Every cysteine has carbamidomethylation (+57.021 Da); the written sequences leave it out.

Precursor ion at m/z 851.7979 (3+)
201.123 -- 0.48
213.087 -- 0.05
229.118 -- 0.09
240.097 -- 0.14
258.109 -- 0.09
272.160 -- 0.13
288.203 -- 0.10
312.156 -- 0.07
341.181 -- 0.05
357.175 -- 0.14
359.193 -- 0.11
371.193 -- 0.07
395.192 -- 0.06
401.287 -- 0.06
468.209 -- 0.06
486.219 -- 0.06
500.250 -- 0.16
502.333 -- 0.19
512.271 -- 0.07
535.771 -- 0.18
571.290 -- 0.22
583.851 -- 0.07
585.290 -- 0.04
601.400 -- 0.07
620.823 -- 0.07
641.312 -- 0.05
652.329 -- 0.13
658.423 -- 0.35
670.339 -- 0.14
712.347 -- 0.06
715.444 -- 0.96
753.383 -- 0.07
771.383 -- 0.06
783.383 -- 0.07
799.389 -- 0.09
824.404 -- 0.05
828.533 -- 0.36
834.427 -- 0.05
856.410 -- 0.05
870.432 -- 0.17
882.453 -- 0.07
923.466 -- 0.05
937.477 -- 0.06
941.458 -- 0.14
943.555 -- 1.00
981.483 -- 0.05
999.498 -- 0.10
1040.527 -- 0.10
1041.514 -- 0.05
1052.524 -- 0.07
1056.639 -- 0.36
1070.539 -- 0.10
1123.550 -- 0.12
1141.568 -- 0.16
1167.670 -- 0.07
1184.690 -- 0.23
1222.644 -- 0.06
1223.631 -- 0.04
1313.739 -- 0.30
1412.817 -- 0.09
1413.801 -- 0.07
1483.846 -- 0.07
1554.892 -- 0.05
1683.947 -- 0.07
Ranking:
1. TVASPDVTVEAAVEQIDIGGVTLLR (prob. 0.99)
Elemental formula: C111H189N29O39
Cleavages seen: 19 of 24
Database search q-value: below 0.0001
Source protein: Bifunctional purine biosynthesis protein ATIC (Atic, G3I1V4)
Neutral mass: 2552.372 Da
Order taken from the database: T1-V2, P5-V7, V9-E10, L24-R25
Marked peaks:
201.123: b2
213.087: internal PD
229.118: internal VE
240.097: internal EQ-H2O
258.109: internal EQ
272.160: b3
288.203: y2
312.156: internal PDV
341.181: b4-H2O
357.175: internal VEQ
359.193: b4
371.193: internal EQI
401.287: y3
486.219: internal EQID
502.333: y4
512.271: internal PDVTV
583.851: y11-H2O 2+
601.400: y5
641.312: internal PDVTVE
652.329: b7-H2O
658.423: y6
670.339: b7
715.444: y7
753.383: b8-H2O
771.383: b8
828.533: y8
943.555: y9
981.483: b10-H2O
999.498: b10
1052.524: b11-H2O
1056.639: y10
1070.539: b11
1141.568: b12
1167.670: y11-NH3
1184.690: y11
1313.739: y12
1412.817: y13
1483.846: y14
1554.892: y15

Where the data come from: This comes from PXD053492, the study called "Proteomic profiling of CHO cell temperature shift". In terms of species, the sample is from Cricetulus griseus. The sample: strain: CHO-K1 (monoclonal antibody producing); material: cells; medium: SFM-II; treatment: 37 °C (no shift). Cleavage enzyme: trypsin. Precursors were fragmented using HCD; instrument: Orbitrap Eclipse.